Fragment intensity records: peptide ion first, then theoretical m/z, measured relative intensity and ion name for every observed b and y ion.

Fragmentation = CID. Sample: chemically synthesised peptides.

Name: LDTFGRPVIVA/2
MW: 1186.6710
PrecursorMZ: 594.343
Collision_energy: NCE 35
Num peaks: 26
189.123 4 y2
229.118 1 b2
302.207 1 y3
330.166 1 b3
356.229 1 y7^2
394.208 1 b7^2
401.276 1 y4
429.763 1 y8^2
443.743 1 b8^2
477.234 1 b4
480.287 5 y9^2
498.329 5 y5
500.285 17 b9^2
534.256 1 b5
537.801 1 y10^2
549.819 100 b10^2
654.430 1 y6
690.357 7 b6
711.451 6 y7
787.410 1 b7
858.520 3 y8
886.478 7 b8
959.567 3 y9
999.562 29 b9
1074.594 1 y10
1098.631 1 b10

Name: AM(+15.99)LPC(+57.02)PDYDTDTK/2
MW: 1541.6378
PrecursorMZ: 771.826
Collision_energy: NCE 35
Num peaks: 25
219.080 2 b2
248.160 2 y2
332.164 19 b3
363.187 1 y3
429.180 1 y7^2
429.217 1 b4
464.235 2 y4
579.262 6 y5
589.247 11 b5
606.248 28 y10^2
662.790 45 y11^2
686.300 2 b6
736.308 5 y12^2
742.325 6 y6
801.327 2 b7
857.352 2 y7
954.405 24 y8
964.390 7 b8
1079.417 4 b9
1114.436 4 y9
1180.465 1 b10
1211.489 100 y10
1295.492 5 b11
1324.573 13 y11
1396.540 1 b12

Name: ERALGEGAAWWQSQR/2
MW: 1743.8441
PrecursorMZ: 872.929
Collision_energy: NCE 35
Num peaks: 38
286.151 4 b2
303.178 1 y2
357.182 3 b7^2
357.188 3 b3
390.210 5 y3
428.220 1 b9^2
470.272 3 b4
481.236 1 y7^2
516.754 12 y8^2
518.268 6 y4
521.259 2 b10^2
527.294 7 b5
545.265 2 y9^2
614.299 3 b11^2
638.297 6 y11^2
656.336 20 b6
678.328 2 b12^2
694.839 4 y12^2
704.347 9 y5
713.358 4 b7
730.357 3 y13^2
784.395 4 b8
785.873 2 b14^2
808.408 100 y14^2
855.432 89 b9
890.427 10 y6
961.464 8 y7
1032.501 4 y8
1041.511 16 b10
1089.522 38 y9
1218.565 4 y10
1227.591 8 b11
1275.587 12 y11
1355.649 8 b12
1388.671 4 y12
1442.681 4 b13
1459.708 11 y13
1570.740 9 b14

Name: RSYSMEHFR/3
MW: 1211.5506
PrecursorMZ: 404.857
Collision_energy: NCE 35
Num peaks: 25
175.119 13 y1
204.106 1 b3^2
230.127 45 y3^2
244.140 5 b2
247.622 6 b4^2
294.648 6 y4^2
313.142 1 b5^2
322.187 65 y2
360.168 12 y5^2
407.204 2 b3
446.193 39 b7^2
459.246 100 y3
485.216 4 y7^2
494.236 73 b4
519.727 5 b8^2
528.732 7 y8^2
588.289 52 y4
625.276 50 b5
719.329 6 y5
754.319 33 b6
806.361 2 y6
891.378 1 b7
969.425 1 y7
1038.446 1 b8
1056.457 1 y8

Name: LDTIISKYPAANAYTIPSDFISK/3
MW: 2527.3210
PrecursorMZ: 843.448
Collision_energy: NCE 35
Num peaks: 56
247.652 1 y4^2
305.166 1 y5^2
330.166 1 b3
347.229 1 y3
386.234 1 b7^2
397.208 2 y7^2
443.250 2 b4
494.297 1 y4
504.274 1 y9^2
516.292 1 b9^2
556.334 3 b5
585.806 2 y10^2
587.329 1 b11^2
609.324 1 y5
621.324 2 y11^2
643.366 2 b6
644.351 3 b12^2
678.346 2 y12^2
679.869 19 b13^2
696.356 2 y6
713.864 2 y13^2
749.383 1 y14^2
761.401 20 b14^2
771.461 4 b7
793.409 100 y7
797.909 3 y15^2
811.925 12 b15^2
868.467 14 b16^2
879.441 4 y16^2
906.493 15 y8
934.524 7 b8
943.488 3 y17^2
960.509 1 b18^2
987.004 10 y18^2
1007.541 24 y9
1031.577 1 b9
1043.546 10 y19^2
1091.557 1 b20^2
1100.088 1 y20^2
1102.614 2 b10
1148.099 1 b21^2
1150.612 1 y21^2
1170.604 14 y10
1173.651 4 b11
1191.615 1 b22^2
1208.126 1 y22^2
1241.641 1 y11
1287.694 1 b12
1355.684 1 y12
1358.731 2 b13
1426.721 1 y13
1497.758 1 y14
1521.795 1 b14
1594.811 1 y15
1622.842 1 b15
1735.927 1 b16

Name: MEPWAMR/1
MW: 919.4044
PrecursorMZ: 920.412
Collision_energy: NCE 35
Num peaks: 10
261.090 1 b2
306.159 1 y2
358.143 1 b3
377.197 1 y3
544.222 1 b4
563.276 1 y4
615.260 3 b5
660.329 100 y5
746.300 3 b6
789.371 1 y6

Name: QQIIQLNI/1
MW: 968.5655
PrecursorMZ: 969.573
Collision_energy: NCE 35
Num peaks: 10
359.229 2 y3
370.208 13 b3
483.293 18 b4
487.287 11 y4
600.372 12 y5
611.351 23 b5
713.456 10 y6
724.435 66 b6
838.478 100 b7
841.514 1 y7

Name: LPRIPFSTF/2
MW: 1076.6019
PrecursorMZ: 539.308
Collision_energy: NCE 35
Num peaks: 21
166.086 14 y1
211.144 2 b2
267.134 29 y2
289.195 1 b5^2
354.166 7 y3
362.729 1 b6^2
367.245 8 b3
406.245 2 b7^2
434.240 7 y7^2
456.769 100 b8^2
480.329 44 b4
482.766 21 y8^2
501.234 2 y4
577.382 3 b5
598.287 33 y5
711.371 7 y6
724.450 38 b6
811.482 45 b7
867.472 4 y7
912.530 35 b8
964.525 5 y8

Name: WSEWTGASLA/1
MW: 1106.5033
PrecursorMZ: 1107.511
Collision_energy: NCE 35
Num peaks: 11
403.161 4 b3
418.230 1 y5
519.277 8 y6
589.241 4 b4
690.288 6 b5
705.357 10 y7
747.310 5 b6
818.347 35 b7
834.399 7 y8
905.379 23 b8
1018.463 100 b9

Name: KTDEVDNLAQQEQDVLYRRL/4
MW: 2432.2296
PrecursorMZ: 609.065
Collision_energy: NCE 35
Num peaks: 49
203.127 1 y4^3
230.150 1 b2
273.845 1 y6^3
287.148 1 b5^2
288.203 1 y2
304.187 1 y4^2
344.661 1 b6^2
345.177 1 b3
360.729 1 y5^2
397.888 1 y9^3
401.682 2 b7^2
410.264 2 y6^2
440.574 3 y10^3
444.304 8 y3
458.225 17 b8^2
467.777 1 y7^2
474.219 2 b4
483.260 13 y11^3
493.743 18 b9^2
506.939 18 y12^3
531.806 7 y8^2
544.634 5 y13^3
557.772 7 b10^2
573.288 3 b5
582.648 3 y14^3
596.328 18 y9^2
621.802 2 b11^2
654.013 1 y16^3
660.357 39 y10^2
686.323 2 b12^2
688.315 2 b6
716.019 14 b18^3
724.386 100 y11^2
735.370 1 y18^3
759.905 68 y12^2
769.052 3 y19^3
802.358 16 b7
807.866 1 b14^2
816.447 4 y13^2
819.520 1 y6
857.400 1 b15^2
873.468 1 y14^2
915.442 13 b8
930.982 1 y15^2
934.547 1 y7
986.479 5 b9
995.474 1 b17^2
1062.605 1 y8
1114.537 1 b10